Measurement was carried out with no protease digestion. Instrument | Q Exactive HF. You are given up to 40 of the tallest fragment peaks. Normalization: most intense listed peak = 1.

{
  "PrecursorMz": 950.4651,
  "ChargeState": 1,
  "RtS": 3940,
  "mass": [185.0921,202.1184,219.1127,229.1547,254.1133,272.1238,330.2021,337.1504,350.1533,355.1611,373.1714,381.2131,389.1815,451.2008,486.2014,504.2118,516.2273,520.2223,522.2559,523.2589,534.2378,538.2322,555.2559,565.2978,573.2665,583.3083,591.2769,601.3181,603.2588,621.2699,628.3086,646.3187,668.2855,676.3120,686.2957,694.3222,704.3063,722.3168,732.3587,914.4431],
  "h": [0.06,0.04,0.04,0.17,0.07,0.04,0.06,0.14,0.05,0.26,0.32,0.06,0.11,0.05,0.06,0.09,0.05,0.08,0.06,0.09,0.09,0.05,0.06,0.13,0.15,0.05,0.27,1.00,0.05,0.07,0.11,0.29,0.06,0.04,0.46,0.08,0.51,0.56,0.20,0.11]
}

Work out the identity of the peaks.
- 229.1547: y2
- 330.2021: y3
- 601.3181: y6
- 732.3587: y7
- 219.1127: b2
- 350.1533: b3
- 534.2378: b5
- 621.2699: b6
- 722.3168: b7
- 583.3083: y6-H2O
- 516.2273: b5-H2O
- 603.2588: b6-H2O
- 704.3063: b7-H2O
- 694.3222: a7
- 185.0921: PS internal
- 254.1133: PSS-H2O internal
- 272.1238: PSS internal
- 373.1714: PSST internal

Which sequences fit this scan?
1. FAMPSSTPL, 0.99

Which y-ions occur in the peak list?
y2, y3, y6 and y7.

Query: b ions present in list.
b2, b3, b5, b6 and b7.

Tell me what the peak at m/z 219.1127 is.
Identity of m/z 219.1127: b2 - the first 2 residues (FA), charge 1+.

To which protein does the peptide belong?
B-cell CLL/lymphoma 9 protein (BCL9, O00512, Homo sapiens), residues 1016 to 1024.